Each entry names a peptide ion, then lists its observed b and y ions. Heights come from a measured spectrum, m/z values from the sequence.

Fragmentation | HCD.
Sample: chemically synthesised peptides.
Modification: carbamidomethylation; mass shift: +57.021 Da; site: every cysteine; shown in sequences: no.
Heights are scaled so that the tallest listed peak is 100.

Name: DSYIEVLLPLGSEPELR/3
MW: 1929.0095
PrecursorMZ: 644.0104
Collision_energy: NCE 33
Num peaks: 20
175.1190 28 y1
203.0663 6 b2
257.6528 5 y4++
288.2030 27 y2
366.1296 15 b3
417.2456 4 y3
479.2137 10 b4
499.2693 30 y9++
514.2984 56 y4
608.2562 20 b5
643.3409 29 y5
707.3246 21 b6
730.3730 16 y6
787.3945 86 y7
820.4087 15 b7
900.4785 37 y8
933.4928 4 b8
997.5313 100 y9
1110.6154 6 y10
1223.6995 3 y11

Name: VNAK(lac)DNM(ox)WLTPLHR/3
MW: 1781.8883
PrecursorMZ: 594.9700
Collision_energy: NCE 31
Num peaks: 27
175.1190 54 y1
214.1186 50 b2
261.6610 19 y4++
285.1557 14 b3
312.1779 23 y2
312.1848 23 y5++
357.6745 2 b6++
425.2619 5 y3
431.1922 8 b7++
485.2718 3 b4
522.3147 100 y4
524.2318 5 b8++
535.2842 5 y8++
592.3057 11 y9++
600.2988 2 b5
623.3624 84 y5
649.8192 8 y10++
714.3417 10 b6
736.4464 32 y6
749.8772 4 y11++
785.3958 15 y12++
861.3771 18 b7
922.5258 35 y7
1047.4564 1 b8
1069.5612 1 y8
1183.6041 3 y9
1298.6310 2 y10

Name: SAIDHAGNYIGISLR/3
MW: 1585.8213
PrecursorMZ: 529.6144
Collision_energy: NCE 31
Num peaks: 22
159.0764 26 b2
175.1190 20 y1
375.2350 12 y3
383.6776 1 b8++
387.1874 3 b4
465.2092 5 b9++
488.3191 8 y4
521.7513 1 b10++
524.2463 3 b5
545.3406 100 y5
600.8278 2 y11++
650.3200 1 b13++
652.3049 4 b7
658.3413 1 y12++
658.4246 13 y6
714.8834 2 y13++
766.3478 17 b8
929.4112 28 b9
935.5309 1 y8
992.5524 1 y9
1063.5895 1 y10
1099.5167 1 b11

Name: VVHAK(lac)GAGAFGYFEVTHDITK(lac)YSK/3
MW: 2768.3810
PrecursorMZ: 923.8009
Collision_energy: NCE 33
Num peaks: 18
147.1128 43 y1
234.1448 40 y2
336.2030 100 b3
397.2082 14 y3
407.2401 44 b4
532.2745 35 y8++
597.3243 26 y4
607.3562 28 b5
735.4148 31 b7
863.4734 26 b9
926.4829 58 y7
1017.9940 17 y17++
1063.5419 54 y8
1067.5632 28 b11
1082.0233 23 y19++
1164.5895 69 y9
1230.6266 41 b12
1392.7006 27 y11

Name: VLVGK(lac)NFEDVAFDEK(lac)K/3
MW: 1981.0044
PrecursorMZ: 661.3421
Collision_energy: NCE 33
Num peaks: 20
147.1128 20 y1
213.1598 43 b2
312.2282 7 b3
342.2080 3 b6++
347.2289 54 y2
369.2496 3 b4
369.6871 5 y5++
476.2715 24 y3
569.3657 23 b5
591.2985 61 y4
683.4086 21 b6
738.3668 100 y5
809.4039 100 y6
830.4771 15 b7
908.4724 16 y7
959.5197 9 b8
1023.4993 26 y8
1074.5466 58 b9
1152.5419 10 y9
1299.6104 5 y10

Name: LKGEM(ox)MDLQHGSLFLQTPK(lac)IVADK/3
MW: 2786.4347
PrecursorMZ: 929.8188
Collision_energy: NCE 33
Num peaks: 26
147.1128 31 y1
242.1863 36 b2
262.1397 27 y2
299.2078 5 b3
333.1768 54 y3
432.2453 52 y4
545.3293 34 y5
628.7917 10 b11++
672.3077 32 b12++
728.8498 17 b13++
745.4454 8 y6
802.3840 18 b14++
821.3532 8 b7
842.4982 100 y7
858.9260 9 b15++
863.4803 9 y15++
934.4373 8 b8
943.5459 61 y8
973.4791 9 b17++
1062.4958 17 b9
1071.6045 40 y9
1180.6030 9 y20++
1184.6885 37 y10
1273.6351 11 y22++
1331.7570 31 y11
1588.8945 10 y14

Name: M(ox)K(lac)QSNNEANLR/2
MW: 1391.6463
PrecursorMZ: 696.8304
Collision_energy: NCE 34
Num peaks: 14
175.1190 15 y1
288.2030 9 y2
348.1588 40 b2
402.2459 13 y3
473.2831 27 y4
476.2173 17 b3
523.2547 2 y9++
602.3256 13 y5
623.3127 2 y10++
716.3686 21 y6
830.4115 28 y7
917.4435 100 y8
1045.5021 91 y9
1245.6182 10 y10